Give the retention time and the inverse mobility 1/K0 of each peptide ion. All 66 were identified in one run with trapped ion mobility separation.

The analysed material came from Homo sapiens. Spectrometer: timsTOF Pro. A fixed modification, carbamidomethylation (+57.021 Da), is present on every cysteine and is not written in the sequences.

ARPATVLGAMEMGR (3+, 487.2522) RT 47.3 min; 1/K0 = 0.832
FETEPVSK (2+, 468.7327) RT 24.6 min; 1/K0 = 0.797
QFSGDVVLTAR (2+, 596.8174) RT 47.9 min; 1/K0 = 0.927
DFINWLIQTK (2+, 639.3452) RT 94.0 min; 1/K0 = 0.932
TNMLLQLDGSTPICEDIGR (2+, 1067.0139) RT 80.8 min; 1/K0 = 1.222
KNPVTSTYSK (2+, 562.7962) RT 14.2 min; 1/K0 = 0.868
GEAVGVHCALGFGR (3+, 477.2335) RT 43.1 min; 1/K0 = 0.779
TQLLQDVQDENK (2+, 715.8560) RT 40.7 min; 1/K0 = 0.982
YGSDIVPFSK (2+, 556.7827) RT 51.4 min; 1/K0 = 0.852
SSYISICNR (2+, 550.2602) RT 36.4 min; 1/K0 = 0.875
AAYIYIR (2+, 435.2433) RT 41.4 min; 1/K0 = 0.809
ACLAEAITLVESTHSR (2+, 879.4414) RT 65.0 min; 1/K0 = 1.198
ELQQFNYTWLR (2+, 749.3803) RT 71.7 min; 1/K0 = 1.012
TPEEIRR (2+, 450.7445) RT 5.1 min; 1/K0 = 0.785
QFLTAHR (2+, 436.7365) RT 18.7 min; 1/K0 = 0.801
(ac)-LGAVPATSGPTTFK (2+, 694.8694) RT 57.1 min; 1/K0 = 0.982
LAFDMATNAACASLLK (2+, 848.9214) RT 75.9 min; 1/K0 = 1.091
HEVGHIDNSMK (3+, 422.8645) RT 14.7 min; 1/K0 = 0.806
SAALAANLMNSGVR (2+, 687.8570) RT 52.4 min; 1/K0 = 0.987
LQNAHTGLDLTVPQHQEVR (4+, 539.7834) RT 41.5 min; 1/K0 = 0.870
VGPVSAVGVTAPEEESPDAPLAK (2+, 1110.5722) RT 61.1 min; 1/K0 = 1.234
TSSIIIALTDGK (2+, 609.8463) RT 65.2 min; 1/K0 = 0.936
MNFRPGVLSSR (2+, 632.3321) RT 40.5 min; 1/K0 = 0.952
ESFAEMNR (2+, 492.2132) RT 28.8 min; 1/K0 = 0.822
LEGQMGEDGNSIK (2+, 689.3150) RT 29.9 min; 1/K0 = 0.965
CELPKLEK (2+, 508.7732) RT 17.4 min; 1/K0 = 0.895
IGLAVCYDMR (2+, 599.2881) RT 57.1 min; 1/K0 = 0.921
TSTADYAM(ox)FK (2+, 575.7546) RT 34.3 min; 1/K0 = 0.884
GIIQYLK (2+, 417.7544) RT 50.5 min; 1/K0 = 0.786
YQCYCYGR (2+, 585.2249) RT 25.9 min; 1/K0 = 0.887
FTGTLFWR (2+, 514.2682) RT 66.0 min; 1/K0 = 0.845
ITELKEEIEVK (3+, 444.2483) RT 40.2 min; 1/K0 = 0.785
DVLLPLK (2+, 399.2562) RT 58.9 min; 1/K0 = 0.788
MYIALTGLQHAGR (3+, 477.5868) RT 53.5 min; 1/K0 = 0.828
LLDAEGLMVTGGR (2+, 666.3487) RT 63.0 min; 1/K0 = 0.966
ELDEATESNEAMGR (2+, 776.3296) RT 33.2 min; 1/K0 = 0.996
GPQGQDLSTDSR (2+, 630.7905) RT 20.1 min; 1/K0 = 0.917
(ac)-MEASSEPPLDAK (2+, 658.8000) RT 51.4 min; 1/K0 = 0.972
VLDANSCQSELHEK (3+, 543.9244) RT 27.2 min; 1/K0 = 0.830
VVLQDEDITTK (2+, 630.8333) RT 40.2 min; 1/K0 = 0.922
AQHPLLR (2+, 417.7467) RT 10.1 min; 1/K0 = 0.785
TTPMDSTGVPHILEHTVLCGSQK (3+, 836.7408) RT 65.3 min; 1/K0 = 1.002
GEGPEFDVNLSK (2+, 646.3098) RT 50.7 min; 1/K0 = 0.940
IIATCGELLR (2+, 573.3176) RT 48.5 min; 1/K0 = 0.923
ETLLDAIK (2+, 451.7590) RT 59.6 min; 1/K0 = 0.838
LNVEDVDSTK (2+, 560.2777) RT 34.4 min; 1/K0 = 0.880
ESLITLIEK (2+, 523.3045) RT 68.2 min; 1/K0 = 0.858
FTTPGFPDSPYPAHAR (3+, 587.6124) RT 53.3 min; 1/K0 = 0.856
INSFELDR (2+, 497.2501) RT 40.5 min; 1/K0 = 0.832
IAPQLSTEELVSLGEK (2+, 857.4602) RT 70.9 min; 1/K0 = 1.094
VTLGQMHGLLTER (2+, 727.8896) RT 53.3 min; 1/K0 = 1.042
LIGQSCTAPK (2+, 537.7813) RT 24.1 min; 1/K0 = 0.867
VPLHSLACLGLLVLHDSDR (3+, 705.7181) RT 81.6 min; 1/K0 = 0.979
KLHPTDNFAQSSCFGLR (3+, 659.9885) RT 44.8 min; 1/K0 = 0.870
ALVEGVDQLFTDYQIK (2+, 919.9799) RT 88.0 min; 1/K0 = 1.117
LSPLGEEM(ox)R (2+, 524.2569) RT 31.3 min; 1/K0 = 0.867
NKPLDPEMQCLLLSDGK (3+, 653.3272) RT 62.3 min; 1/K0 = 0.841
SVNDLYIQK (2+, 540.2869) RT 37.5 min; 1/K0 = 0.857
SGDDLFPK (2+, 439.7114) RT 38.6 min; 1/K0 = 0.778
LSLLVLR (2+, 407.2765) RT 66.4 min; 1/K0 = 0.783
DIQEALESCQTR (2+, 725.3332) RT 44.5 min; 1/K0 = 0.974
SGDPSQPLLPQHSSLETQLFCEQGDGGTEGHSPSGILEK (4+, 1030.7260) RT 70.5 min; 1/K0 = 1.030
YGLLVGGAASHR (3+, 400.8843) RT 34.9 min; 1/K0 = 0.783
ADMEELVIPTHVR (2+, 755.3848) RT 57.0 min; 1/K0 = 1.054
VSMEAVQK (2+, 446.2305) RT 23.6 min; 1/K0 = 0.769
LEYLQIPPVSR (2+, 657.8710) RT 66.9 min; 1/K0 = 0.949